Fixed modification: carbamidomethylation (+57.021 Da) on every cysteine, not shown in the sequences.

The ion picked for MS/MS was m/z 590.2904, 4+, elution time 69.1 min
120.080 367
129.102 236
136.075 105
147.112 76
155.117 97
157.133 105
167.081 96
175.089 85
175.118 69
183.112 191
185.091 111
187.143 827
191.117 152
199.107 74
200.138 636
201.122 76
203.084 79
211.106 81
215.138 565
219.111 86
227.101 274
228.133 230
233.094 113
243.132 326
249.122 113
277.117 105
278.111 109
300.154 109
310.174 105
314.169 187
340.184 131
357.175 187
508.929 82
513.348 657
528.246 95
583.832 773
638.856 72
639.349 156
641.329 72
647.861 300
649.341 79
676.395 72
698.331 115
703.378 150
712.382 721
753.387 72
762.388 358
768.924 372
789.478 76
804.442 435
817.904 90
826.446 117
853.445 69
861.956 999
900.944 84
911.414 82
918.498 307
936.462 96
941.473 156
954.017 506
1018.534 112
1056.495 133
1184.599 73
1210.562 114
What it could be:
1. NLEMAFEPEIKDN[+0.9840]GKLSMYK | 98%
Elemental formula: C104H164N24O34S2
Explained intensity: 26%
Bond coverage: 12 of 19
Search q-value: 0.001
Measured neutral mass: 2357.132 Da
Residues whose order the peaks leave open: N1-L2, M4-E7, P8-E9, G14-K15, S17-M18
Fragment ions:
147.112 y1
310.174 y2
528.246 y4
641.329 y5
826.446 y7
941.473 y8
1056.495 y9
1184.599 y10
649.341 y11(2+)
762.388 y13(2+)
228.133 b2
357.175 b3
129.102 y1-18
753.387 y13-18(2+)
817.904 y14-18(2+)
211.106 b2-17
200.138 a2
340.184 internal PEI
698.331 internal PEIKDN[+0.9840]
120.080 F immonium
136.075 Y immonium

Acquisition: The analysed material came from Saccharomyces cerevisiae. The sample: strain: BY4742 derivative; material: purified oligosaccharyltransferase complex; genotype: OST3 complex only (ost6 deletion, OST3 overexpression, OST4-1D4 tag); extract: tryptic peptides, EndoH deglycosylated. The enzyme used for digestion was trypsin. Spectra were recorded on Q Exactive using HCD fragmentation.